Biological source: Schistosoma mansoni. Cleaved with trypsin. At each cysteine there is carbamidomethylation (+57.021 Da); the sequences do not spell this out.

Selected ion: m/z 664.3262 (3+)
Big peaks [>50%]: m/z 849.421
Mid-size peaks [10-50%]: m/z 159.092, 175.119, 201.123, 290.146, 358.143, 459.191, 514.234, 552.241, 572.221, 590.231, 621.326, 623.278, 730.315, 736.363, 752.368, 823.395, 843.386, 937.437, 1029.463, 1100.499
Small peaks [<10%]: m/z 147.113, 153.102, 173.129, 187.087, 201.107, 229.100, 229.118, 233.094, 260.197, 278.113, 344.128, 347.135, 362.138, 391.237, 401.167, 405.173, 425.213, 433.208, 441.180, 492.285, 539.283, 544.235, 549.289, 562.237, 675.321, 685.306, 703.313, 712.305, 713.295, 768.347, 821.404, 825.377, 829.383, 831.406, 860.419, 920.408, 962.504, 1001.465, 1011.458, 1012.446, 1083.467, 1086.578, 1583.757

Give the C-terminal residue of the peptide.
That is lysine (K).

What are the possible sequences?
1) EAVKENDGWIPMETMIK [very high, 98%]

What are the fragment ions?
147.113 = y1, 260.197 = y2, 391.237 = y3, 492.285 = y4, 621.326 = y5, 752.368 = y6, 849.421 = y7, 425.213 = y7++, 962.504 = y8, 843.386 = b8, 1029.463 = b9, 831.406 = y7-H2O, 539.283 = b5-H2O, 768.347 = b7-H2O, 825.377 = b8-H2O, 1011.458 = b9-H2O, 1012.446 = b9-NH3, 1001.465 = a9, 344.128 = int. MET-H2O, 358.143 = int. PME, 362.138 = int. MET, 459.191 = int. PMET, 590.231 = int. PMETM, 703.313 = int. PMETMI, 159.092 = immonium W

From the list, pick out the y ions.
y1, y2, y3, y4, y5, y6, y7 and y8.

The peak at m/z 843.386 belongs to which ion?
It is b8 at m/z 843.386: the first 8 residues (EAVKENDG), charge 1+.